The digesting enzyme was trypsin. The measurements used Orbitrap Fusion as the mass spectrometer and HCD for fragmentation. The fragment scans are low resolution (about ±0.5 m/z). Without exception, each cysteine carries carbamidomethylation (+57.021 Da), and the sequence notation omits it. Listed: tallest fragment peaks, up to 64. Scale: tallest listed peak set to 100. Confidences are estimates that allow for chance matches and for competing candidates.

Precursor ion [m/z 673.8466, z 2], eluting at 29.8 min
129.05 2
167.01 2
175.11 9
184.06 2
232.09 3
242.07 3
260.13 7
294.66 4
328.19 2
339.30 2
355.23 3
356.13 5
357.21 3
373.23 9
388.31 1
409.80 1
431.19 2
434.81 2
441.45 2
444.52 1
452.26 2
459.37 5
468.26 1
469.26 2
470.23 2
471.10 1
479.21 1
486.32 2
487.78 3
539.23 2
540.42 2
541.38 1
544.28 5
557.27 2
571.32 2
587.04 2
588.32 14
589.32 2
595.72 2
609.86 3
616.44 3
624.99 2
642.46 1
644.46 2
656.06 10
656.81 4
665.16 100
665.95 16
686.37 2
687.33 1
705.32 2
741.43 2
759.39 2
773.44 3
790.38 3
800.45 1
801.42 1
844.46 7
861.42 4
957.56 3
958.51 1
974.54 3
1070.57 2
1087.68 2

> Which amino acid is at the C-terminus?
Arginine, R.

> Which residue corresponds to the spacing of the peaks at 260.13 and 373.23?
Between the peaks lies a gap of 113.10, matching leucine or isoleucine (L/I), for which the residue mass is 113.08.

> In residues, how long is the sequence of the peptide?
12 amino acid residues.

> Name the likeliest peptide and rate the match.
QMILASDEAGRR
Certainty: confident, 99%
Also possible: -

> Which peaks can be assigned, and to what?
- y1 +R, 175.11
- y4 +AGR, 459.37
- y5 +E, 588.32
- y7 +SD, 790.38
- y8 +A, 861.42
- y9 +L, 974.54
- y9++, 487.78
- y10++ +I, 544.28
- y11++ +M, 609.86
- b2 +QM, 260.13
- b3 +I, 373.23
- b5 +LA, 557.27
- b7 +SD, 759.39
- y7-NH3, 773.44
- y8-NH3, 844.46
- y9-NH3, 957.56
- y10-NH3, 1070.57
- b2-H2O, 242.07
- b3-H2O, 355.23
- b3-NH3, 356.13
- b4-NH3, 469.26
- b5-NH3, 540.42
- b7-H2O, 741.43
- a2, 232.09
- a6, 616.44
- p-H2O++, 665.16
- y5 isotope, 589.32
- y9-NH3 isotope, 958.51

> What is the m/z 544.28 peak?
m/z 544.28 is identified as y10++, representing the last 10 residues (ILASDEAGRR), charge 2+.